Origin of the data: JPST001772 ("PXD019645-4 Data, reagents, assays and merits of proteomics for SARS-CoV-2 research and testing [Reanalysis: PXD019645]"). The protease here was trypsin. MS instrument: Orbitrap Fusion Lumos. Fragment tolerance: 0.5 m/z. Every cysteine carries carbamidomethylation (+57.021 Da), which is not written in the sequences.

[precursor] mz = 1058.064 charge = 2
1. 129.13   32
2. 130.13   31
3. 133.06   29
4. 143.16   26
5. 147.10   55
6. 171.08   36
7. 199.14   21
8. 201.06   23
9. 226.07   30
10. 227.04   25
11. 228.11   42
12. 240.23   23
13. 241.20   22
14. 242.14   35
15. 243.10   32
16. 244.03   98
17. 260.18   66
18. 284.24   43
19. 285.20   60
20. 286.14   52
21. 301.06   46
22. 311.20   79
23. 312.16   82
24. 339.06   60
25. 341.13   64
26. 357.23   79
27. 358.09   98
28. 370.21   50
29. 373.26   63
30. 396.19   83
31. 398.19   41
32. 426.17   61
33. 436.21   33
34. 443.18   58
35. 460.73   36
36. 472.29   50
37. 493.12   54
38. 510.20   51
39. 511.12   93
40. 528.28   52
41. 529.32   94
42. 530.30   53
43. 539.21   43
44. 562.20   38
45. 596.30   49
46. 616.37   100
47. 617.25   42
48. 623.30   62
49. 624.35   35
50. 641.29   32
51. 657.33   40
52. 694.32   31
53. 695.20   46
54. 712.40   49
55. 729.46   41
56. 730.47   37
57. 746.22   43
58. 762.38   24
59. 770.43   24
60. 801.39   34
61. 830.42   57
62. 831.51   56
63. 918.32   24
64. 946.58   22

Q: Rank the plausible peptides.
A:
1. DQGGLGIAISEEDTLSGVIIK (0.99)

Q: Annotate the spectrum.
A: 147.10 [y(1)], 260.18 [y(2)], 373.26 [y(3)], 472.29 [y(4)], 529.32 [y(5)], 616.37 [y(6)], 729.46 [y(7)], 830.42 [y(8)], 244.03 [b(2)], 301.06 [b(3)], 358.09 [b(4)], 528.28 [b(6)], 641.29 [b(7)], 712.40 [b(8)], 242.14 [y(2)-H2O], 226.07 [b(2)-H2O], 341.13 [b(4)-NH3], 510.20 [b(6)-H2O], 623.30 [b(7)-H2O], 694.32 [b(8)-H2O], 617.25 [y(6) M+1]

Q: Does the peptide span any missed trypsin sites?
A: The peptide contains none.

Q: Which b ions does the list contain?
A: b2, b3, b4, b6, b7 and b8.

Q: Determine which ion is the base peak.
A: Assignment for m/z 616.37: y(6), i.e. the last 6 residues (SGVIIK), charge 1+.